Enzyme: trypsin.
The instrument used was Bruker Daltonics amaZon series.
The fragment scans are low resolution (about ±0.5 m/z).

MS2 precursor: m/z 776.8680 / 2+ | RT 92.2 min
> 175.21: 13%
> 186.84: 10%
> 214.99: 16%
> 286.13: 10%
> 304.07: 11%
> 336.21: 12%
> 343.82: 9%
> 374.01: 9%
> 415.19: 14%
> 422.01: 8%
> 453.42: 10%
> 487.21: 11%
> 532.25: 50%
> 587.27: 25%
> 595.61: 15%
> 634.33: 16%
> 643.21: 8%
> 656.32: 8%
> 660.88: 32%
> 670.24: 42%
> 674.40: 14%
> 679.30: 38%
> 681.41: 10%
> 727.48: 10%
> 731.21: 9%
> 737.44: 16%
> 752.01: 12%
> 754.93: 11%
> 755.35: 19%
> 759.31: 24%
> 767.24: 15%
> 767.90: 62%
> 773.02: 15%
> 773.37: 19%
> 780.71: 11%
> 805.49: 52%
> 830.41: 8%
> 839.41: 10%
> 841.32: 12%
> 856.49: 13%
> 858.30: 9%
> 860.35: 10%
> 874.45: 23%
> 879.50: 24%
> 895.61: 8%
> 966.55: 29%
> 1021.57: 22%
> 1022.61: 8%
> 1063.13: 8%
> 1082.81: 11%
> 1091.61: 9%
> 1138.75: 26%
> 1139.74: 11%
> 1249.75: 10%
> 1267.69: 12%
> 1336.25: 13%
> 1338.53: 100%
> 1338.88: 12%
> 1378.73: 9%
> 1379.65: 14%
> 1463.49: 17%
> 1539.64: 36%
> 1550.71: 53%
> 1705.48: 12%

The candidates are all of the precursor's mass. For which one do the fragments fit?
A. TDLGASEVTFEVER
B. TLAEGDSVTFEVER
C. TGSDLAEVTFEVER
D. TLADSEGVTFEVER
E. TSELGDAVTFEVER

B, that is, TLAEGDSVTFEVER. Match counts for b and y ions: 13 for A, 22 for B, 12 for C, 18 for D and 12 for E.

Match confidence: 99%
Fragment assignments:
175.21 y1+
214.99 b2+
286.13 b3+
304.07 y2+
415.19 b4+
532.25 y4+
587.27 b6+
634.33 y11++
656.32 b7-H2O+
660.88 y12-H2O++
670.24 y12++
674.40 b7+
679.30 y5+
755.35 b8-H2O+
767.90 precursor-H2O++
773.37 b8+
856.49 b9-H2O+
874.45 b9+
879.50 y7+
966.55 y8+
1021.57 b10+
1022.61 b10+ iso1
1138.75 y10+
1139.74 y10+ iso1
1249.75 b12+
1267.69 y11+
1338.53 y12+
1378.73 b13+